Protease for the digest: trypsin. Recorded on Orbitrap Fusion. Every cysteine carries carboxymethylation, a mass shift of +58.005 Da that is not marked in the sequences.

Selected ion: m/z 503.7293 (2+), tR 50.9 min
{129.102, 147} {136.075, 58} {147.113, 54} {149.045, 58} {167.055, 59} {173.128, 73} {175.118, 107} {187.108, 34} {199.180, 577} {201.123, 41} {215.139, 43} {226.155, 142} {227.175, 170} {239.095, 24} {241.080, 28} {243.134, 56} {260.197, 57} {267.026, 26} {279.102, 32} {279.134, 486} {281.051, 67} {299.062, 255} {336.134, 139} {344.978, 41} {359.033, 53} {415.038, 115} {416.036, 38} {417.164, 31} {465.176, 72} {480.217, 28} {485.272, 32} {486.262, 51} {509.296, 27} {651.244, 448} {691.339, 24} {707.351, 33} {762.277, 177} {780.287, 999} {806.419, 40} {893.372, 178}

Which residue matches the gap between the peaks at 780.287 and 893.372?
A gap of 113.085 fits leucine or isoleucine (L/I), residue mass 113.084.

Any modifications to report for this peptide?
No, there is none to report.

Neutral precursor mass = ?
1005.444 Da, obtained as 2 × (m/z − 1.00728).

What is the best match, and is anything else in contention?
LLEGEECR [0.99]

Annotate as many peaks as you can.
y1 175.118; a2 199.180; int LE-28 215.139; b2 227.175; int LE 243.134; y2 336.134; y3 465.176; y5 651.244; y6-18 762.277; y6 780.287; y7 893.372

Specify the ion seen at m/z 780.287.
m/z 780.287 represents y6, namely the last 6 residues (EGEECR), charge 1+.